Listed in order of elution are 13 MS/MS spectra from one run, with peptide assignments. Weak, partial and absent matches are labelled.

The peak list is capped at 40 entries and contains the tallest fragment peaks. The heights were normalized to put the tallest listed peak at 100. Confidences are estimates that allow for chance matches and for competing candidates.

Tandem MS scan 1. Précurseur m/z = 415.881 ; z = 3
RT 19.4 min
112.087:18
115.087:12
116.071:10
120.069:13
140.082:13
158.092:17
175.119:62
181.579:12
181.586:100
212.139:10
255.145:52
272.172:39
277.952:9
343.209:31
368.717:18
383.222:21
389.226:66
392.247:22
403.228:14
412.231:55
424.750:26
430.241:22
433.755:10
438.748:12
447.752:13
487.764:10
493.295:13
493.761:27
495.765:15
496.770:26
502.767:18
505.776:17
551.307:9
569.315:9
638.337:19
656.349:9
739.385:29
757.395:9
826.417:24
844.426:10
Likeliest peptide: [TMTpro]-STS[Phospho]RSAPR, uncertain; [TMTpro]-STSRS[Phospho]APR, outside chance; [TMTpro]-ST[Phospho]SRSAPR, outside chance; [TMTpro]-S[Phospho]TSRSAPR, outside chance
The doubt is over which residue is modified.
Peaks accounted for for the leading candidate: 112.09 is immonium R-NH3, 158.09 is y1-NH3, 175.12 is y1, 255.15 is y2-NH3, 272.17 is y2, 343.21 is y3, 383.22 is precursor-H3PO4+++, 392.25 is b1, 403.23 is b5-H3PO4++, 412.23 is y4-H2O, 430.24 is y4, 438.75 is b6-H3PO4++, 493.30 is b2, 569.32 is y5-NH3

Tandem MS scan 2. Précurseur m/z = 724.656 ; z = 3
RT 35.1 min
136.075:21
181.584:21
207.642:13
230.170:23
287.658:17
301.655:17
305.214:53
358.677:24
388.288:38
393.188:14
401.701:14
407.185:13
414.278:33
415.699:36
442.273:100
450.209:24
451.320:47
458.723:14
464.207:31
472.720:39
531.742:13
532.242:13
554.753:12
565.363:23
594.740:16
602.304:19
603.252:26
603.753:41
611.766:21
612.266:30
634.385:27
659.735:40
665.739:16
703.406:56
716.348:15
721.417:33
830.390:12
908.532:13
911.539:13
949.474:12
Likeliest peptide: [TMTpro]-HC[Carbamidomethyl]NNNYDMSS[Phospho]NK[TMTpro], probable; [TMTpro]-HC[Carbamidomethyl]NNNYDMS[Phospho]SNK[TMTpro], outside chance
The doubt is over which residue is modified.
Theoretical neutral mass: 2170.9422 Da
Peaks accounted for for the leading candidate: 136.08 is immonium Y, 301.66 is b2++, 305.21 is whole tag, 358.68 is b3++, 407.19 is b4-NH3++, 414.28 is a1, 415.70 is b4++, 442.27 is b1, 451.32 is y1, 464.21 is b5-NH3++, 472.72 is b5++, 565.36 is y2, 602.30 is b2, 603.25 is b7-NH3++, 611.77 is b7++, 612.27 is b7++ iso1, 634.39 is y3-H3PO4, 716.35 is b3, 721.42 is y4-H3PO4, 830.39 is b4

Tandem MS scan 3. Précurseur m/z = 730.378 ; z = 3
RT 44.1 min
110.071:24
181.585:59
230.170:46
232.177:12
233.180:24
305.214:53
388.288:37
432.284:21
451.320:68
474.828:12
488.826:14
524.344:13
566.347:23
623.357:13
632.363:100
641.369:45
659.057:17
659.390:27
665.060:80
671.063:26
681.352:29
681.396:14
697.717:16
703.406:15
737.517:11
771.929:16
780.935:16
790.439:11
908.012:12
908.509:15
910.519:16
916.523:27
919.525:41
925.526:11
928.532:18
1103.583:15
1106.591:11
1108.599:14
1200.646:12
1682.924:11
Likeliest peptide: [TMTpro]-K[TMTpro]GS[Phospho]IASS[Phospho]SHDK[TMTpro], favoured; [TMTpro]-K[TMTpro]GS[Phospho]IAS[Phospho]SSHDK[TMTpro], outside chance
The doubt is over which residue is modified.
Peaks accounted for for the leading candidate: 110.07 is immonium H, 305.21 is whole tag, 432.28 is b3-H3PO4++, 451.32 is y1, 488.83 is b4-H3PO4++, 524.34 is b5-H3PO4++, 566.35 is y2, 697.72 is precursor-H3PO4+++, 703.41 is y3, 737.52 is b1, 790.44 is y4

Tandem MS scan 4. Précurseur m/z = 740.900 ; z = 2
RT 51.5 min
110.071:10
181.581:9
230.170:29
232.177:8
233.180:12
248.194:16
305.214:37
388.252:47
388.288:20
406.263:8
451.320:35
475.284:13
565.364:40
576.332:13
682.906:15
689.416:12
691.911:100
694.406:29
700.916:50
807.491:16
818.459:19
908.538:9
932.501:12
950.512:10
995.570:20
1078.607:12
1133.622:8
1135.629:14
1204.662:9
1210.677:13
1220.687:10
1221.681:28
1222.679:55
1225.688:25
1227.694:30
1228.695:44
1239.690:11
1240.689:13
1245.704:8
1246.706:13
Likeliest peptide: [TMTpro]-T[Phospho]STLENK[TMTpro], uncertain; [TMTpro]-TS[Phospho]TLENK[TMTpro], outside chance
The doubt is over which residue is modified.
Peaks accounted for for the leading candidate: 305.21 is whole tag, 451.32 is y1, 475.28 is b2-H3PO4, 565.36 is y2, 576.33 is b3-H3PO4, 689.42 is b4-H3PO4, 691.91 is precursor-H3PO4++, 694.41 is y3, 807.49 is y4, 818.46 is b5-H3PO4, 908.54 is y5, 932.50 is b6-H3PO4, 995.57 is y6

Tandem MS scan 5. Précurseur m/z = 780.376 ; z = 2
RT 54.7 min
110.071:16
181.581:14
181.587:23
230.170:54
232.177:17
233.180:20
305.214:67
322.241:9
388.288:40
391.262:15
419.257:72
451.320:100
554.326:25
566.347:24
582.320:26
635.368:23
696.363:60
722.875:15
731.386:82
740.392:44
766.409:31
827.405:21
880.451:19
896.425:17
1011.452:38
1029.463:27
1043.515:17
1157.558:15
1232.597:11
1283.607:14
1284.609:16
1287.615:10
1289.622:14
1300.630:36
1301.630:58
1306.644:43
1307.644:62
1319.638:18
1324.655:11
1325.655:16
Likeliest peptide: [TMTpro]-NYNMS[Phospho]DK[TMTpro], secure
Theoretical neutral mass: 1558.7348 Da
Peaks accounted for: 305.21 is whole tag, 391.26 is a1, 419.26 is b1, 451.32 is y1, 554.33 is a2, 566.35 is y2, 582.32 is b2, 635.37 is y3-H3PO4, 696.36 is b3, 731.39 is precursor-H3PO4++, 766.41 is y4-H3PO4, 827.41 is b4, 880.45 is y5-H3PO4, 896.43 is b5-H3PO4, 1011.45 is b6-H3PO4, 1043.52 is y6-H3PO4

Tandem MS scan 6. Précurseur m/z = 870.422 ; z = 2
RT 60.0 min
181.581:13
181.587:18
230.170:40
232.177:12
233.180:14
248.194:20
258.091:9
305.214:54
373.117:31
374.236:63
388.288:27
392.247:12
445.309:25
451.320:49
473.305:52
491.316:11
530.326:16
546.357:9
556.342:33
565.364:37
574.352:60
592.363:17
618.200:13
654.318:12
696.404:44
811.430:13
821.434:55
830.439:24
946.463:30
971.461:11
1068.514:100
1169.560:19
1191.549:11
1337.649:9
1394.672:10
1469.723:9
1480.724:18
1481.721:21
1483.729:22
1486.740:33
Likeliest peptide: [TMTpro]-S[Phospho]VTPC[Carbamidomethyl]DMNK[TMTpro], favoured; [TMTpro]-SVT[Phospho]PC[Carbamidomethyl]DMNK[TMTpro], outside chance
The doubt is over which residue is modified.
Peaks accounted for for the leading candidate: 258.09 is internal-PC[Carbamidomethyl], 305.21 is whole tag, 373.12 is internal-PC[Carbamidomethyl]D, 451.32 is y1, 473.31 is b2-H3PO4, 565.36 is y2, 574.35 is b3-H3PO4, 618.20 is internal-PC[Carbamidomethyl]DMN, 654.32 is b3-H2O, 696.40 is y3, 811.43 is y4, 821.43 is precursor-H3PO4++, 946.46 is b6-H3PO4, 971.46 is y5, 1068.51 is y6, 1169.56 is y7, 1191.55 is b8-H3PO4

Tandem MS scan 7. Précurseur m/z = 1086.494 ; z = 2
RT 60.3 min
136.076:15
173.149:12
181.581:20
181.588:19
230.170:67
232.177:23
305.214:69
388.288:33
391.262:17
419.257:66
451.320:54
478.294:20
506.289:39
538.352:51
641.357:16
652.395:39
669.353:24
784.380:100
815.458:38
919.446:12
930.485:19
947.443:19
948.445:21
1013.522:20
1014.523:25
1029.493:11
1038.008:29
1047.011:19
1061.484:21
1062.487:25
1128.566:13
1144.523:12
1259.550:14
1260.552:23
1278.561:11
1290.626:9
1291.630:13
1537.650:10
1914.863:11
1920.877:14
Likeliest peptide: [TMTpro]-NSYDYNT[Phospho]DYNSK[TMTpro], secure
Theoretical neutral mass: 2170.9705 Da
Peaks accounted for: 136.08 is immonium Y, 305.21 is whole tag, 391.26 is a1, 419.26 is b1, 451.32 is y1, 478.29 is a2, 506.29 is b2, 538.35 is y2, 641.36 is a3, 652.40 is y3, 669.35 is b3, 784.38 is b4, 815.46 is y4, 919.45 is a5, 930.49 is y5, 947.44 is b5, 948.45 is b5 iso1, 1013.52 is y6-H3PO4, 1014.52 is y6-H3PO4 iso1, 1061.48 is b6, 1062.49 is b6 iso1, 1144.52 is b7-H3PO4, 1259.55 is b8-H3PO4, 1290.63 is y8-H3PO4, 1291.63 is y8-H3PO4 iso1

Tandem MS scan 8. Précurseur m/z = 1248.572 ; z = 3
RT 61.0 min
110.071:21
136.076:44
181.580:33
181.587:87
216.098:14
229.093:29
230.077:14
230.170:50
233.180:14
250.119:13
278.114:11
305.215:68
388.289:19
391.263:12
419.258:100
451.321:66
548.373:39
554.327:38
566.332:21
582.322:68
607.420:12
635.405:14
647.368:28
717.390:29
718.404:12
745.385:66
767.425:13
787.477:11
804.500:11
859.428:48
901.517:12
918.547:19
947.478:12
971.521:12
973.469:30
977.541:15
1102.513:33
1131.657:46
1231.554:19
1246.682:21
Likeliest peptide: [TMTpro]-NYYNNEETNNYQS[Phospho]SNTIDNVNNM[Oxidation]RK[TMTpro], outside chance; [TMTpro]-NYYNNEETNNYQSS[Phospho]NTIDNVNNM[Oxidation]RK[TMTpro], outside chance; [TMTpro]-NYYNNEETNNYQSSNT[Phospho]IDNVNNM[Oxidation]RK[TMTpro], outside chance; [TMTpro]-NYYNNEET[Phospho]NNYQSSNTIDNVNNM[Oxidation]RK[TMTpro], outside chance
The doubt is over which residue is modified.
Peaks accounted for for the leading candidate: 136.08 is immonium Y, 216.10 is internal-TN, 229.09 is internal-NN, 230.08 is internal-DN, 250.12 is internal-YN-CO, 278.11 is internal-YN, 305.22 is whole tag, 391.26 is a1, 419.26 is b1, 451.32 is y1, 554.33 is a2, 582.32 is b2, 607.42 is y2, 717.39 is a3, 745.39 is b3, 804.50 is y4-CH4SO, 859.43 is b4, 918.55 is y5-CH4SO, 973.47 is b5, 1102.51 is b6, 1131.66 is y7-CH4SO, 1231.55 is b7, 1246.68 is y8-CH4SO

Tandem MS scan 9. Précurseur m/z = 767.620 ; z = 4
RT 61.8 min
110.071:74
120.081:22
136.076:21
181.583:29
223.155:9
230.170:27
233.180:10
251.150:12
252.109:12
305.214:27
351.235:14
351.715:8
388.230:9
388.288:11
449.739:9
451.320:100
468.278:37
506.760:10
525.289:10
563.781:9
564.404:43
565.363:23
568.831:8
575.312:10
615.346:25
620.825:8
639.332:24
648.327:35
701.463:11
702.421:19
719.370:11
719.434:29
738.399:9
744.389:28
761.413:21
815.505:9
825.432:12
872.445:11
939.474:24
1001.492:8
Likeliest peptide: [TMTpro]-S[Phospho]NSEK[TMTpro]SSQEFS[Phospho]DASNHIK[TMTpro], outside chance; [TMTpro]-SNS[Phospho]EK[TMTpro]SSQEFS[Phospho]DASNHIK[TMTpro], outside chance; [TMTpro]-S[Phospho]NSEK[TMTpro]SS[Phospho]QEFSDASNHIK[TMTpro], outside chance; [TMTpro]-SNS[Phospho]EK[TMTpro]SS[Phospho]QEFSDASNHIK[TMTpro], outside chance
The doubt is over which residue is modified.
Peaks accounted for for the leading candidate: 110.07 is immonium H, 120.08 is immonium F, 305.21 is whole tag, 351.24 is y3++, 451.32 is y1, 564.40 is y2, 568.83 is b5-H3PO4++, 575.31 is b3-H3PO4, 701.46 is y3, 815.51 is y4

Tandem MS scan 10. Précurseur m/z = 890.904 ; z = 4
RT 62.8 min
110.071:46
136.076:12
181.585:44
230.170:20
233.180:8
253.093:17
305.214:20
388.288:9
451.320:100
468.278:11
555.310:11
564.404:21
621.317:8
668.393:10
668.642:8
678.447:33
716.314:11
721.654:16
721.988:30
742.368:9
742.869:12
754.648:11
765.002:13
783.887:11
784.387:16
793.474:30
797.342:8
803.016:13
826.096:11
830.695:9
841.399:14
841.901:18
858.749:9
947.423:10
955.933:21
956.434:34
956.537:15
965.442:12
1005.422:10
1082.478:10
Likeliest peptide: [TMTpro]-YSLQC[Carbamidomethyl]ERQNT[Phospho]DNDHDENTYDNIK[TMTpro], secure
Theoretical neutral mass: 3559.5808 Da
Peaks accounted for: 110.07 is immonium H, 136.08 is immonium Y, 253.09 is internal-DH, 305.21 is whole tag, 451.32 is y1, 468.28 is b1, 555.31 is b2, 564.40 is y2, 621.32 is b7++, 668.39 is b3, 678.45 is y3, 742.37 is b9++, 742.87 is b9++ iso1, 783.89 is b10-H3PO4++, 784.39 is b10-H3PO4++ iso1, 793.47 is y4, 841.40 is b11-H3PO4++, 841.90 is b11-H3PO4++ iso1, 955.93 is b13-H3PO4++, 956.43 is b13-H3PO4++ iso1, 956.54 is y5

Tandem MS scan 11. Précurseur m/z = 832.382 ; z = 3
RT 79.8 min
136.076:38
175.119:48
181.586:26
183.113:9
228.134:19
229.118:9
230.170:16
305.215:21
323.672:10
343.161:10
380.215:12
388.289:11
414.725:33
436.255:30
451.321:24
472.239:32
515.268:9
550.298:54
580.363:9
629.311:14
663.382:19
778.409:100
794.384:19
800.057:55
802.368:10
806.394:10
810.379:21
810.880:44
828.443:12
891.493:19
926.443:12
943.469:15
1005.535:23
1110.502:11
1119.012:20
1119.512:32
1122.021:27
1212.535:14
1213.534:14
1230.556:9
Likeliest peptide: [TMTpro]-MNLDLNYGNDDS[Phospho]LNNSRR, secure
Theoretical neutral mass: 2494.1233 Da
Peaks accounted for: 136.08 is immonium Y, 175.12 is y1, 228.13 is internal-NL, 229.12 is internal-LD, 305.22 is whole tag, 323.67 is y5++, 343.16 is internal-NLD, 380.22 is y6++, 414.73 is y7-H3PO4++, 436.26 is b1, 472.24 is y8-H3PO4++, 515.27 is y4-NH3, 550.30 is b2, 629.31 is y5-NH3, 663.38 is b3, 778.41 is b4, 810.38 is y14-H3PO4++, 828.44 is y7-H3PO4, 891.49 is b5, 943.47 is y8-H3PO4, 1005.54 is b6

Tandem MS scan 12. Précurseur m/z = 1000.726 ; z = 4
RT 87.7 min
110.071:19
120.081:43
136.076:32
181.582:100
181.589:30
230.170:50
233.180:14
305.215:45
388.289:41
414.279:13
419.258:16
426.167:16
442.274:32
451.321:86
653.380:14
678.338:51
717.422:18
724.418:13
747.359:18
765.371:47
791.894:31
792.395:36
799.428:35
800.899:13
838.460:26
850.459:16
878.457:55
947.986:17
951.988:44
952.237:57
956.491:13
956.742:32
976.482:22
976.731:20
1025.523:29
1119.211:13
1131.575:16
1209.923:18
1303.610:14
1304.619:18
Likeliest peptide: [TMTpro]-HLEDLERSNSDIYS[Phospho]ES[Phospho]QK[TMTpro]FDNASDK[TMTpro], outside chance; [TMTpro]-HLEDLERSNS[Phospho]DIYS[Phospho]ESQK[TMTpro]FDNASDK[TMTpro], outside chance; [TMTpro]-HLEDLERS[Phospho]NSDIYS[Phospho]ESQK[TMTpro]FDNASDK[TMTpro], outside chance; [TMTpro]-HLEDLERSNS[Phospho]DIYSES[Phospho]QK[TMTpro]FDNASDK[TMTpro], outside chance
The doubt is over which residue is modified.
Peaks accounted for for the leading candidate: 110.07 is immonium H, 120.08 is immonium F, 136.08 is immonium Y, 305.22 is whole tag, 414.28 is a1, 442.27 is b1, 451.32 is y1, 653.38 is y3, 724.42 is y4, 791.89 is b11-H2O++, 792.40 is b11-H2O++ iso1, 799.43 is b4, 800.90 is b11++, 838.46 is y5

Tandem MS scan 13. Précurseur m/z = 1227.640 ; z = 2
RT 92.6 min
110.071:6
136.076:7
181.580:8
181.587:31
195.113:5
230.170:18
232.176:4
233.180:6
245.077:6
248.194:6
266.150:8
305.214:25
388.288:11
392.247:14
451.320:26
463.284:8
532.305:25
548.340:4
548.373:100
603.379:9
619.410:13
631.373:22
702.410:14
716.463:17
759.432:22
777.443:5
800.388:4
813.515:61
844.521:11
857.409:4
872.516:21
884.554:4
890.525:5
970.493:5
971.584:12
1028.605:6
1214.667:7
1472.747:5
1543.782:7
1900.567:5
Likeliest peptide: [TMTpro]-SAS[Phospho]VAGIVGADEEAPPAPK[TMTpro], secure
Theoretical neutral mass: 2453.2700 Da
Peaks accounted for: 195.11 is internal-PP, 245.08 is internal-DE, 266.15 is internal-APP, 305.21 is whole tag, 392.25 is b1, 451.32 is y1, 463.28 is b2, 532.31 is b3-H3PO4, 548.37 is y2, 619.41 is y3, 631.37 is b4-H3PO4, 702.41 is b5-H3PO4, 716.46 is y4, 759.43 is b6-H3PO4, 800.39 is b5, 813.52 is y5, 857.41 is b6, 872.52 is b7-H3PO4, 884.55 is y6, 970.49 is b7, 971.58 is b8-H3PO4, 1028.61 is b9-H3PO4, 1214.67 is b11-H3PO4, 1472.75 is b13-H3PO4, 1543.78 is b14-H3PO4

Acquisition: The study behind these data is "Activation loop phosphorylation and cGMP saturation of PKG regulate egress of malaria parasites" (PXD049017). Organism of origin: Plasmodium falciparum 3D7. Saponin-lysed schizonts, urea extraction, LysC/trypsin digestion, TMTpro 18-plex labelling, SMOAC (TiO2 and Fe-NTA) phosphopeptide enrichment, high-pH reversed-phase fractionation; nanoLC on 50 cm EASY-Spray column, Orbitrap DDA with HCD MS2 and SPS MS3. Recorded for this sample: strain: 3D7; material: schizonts; treatment: compound 2 for 2 h then washout for 15 min; extract: phosphopeptides (SMOAC TiO2 and Fe-NTA), high pH reversed-phase fraction; tmt mix: PKG-GFP control, pkg T695A and pkg T695E lines (rapamycin treated), 3 biological x 2 technical replicates; fraction: 4. Digestion: trypsin. These are HCD spectra acquired on Orbitrap Eclipse.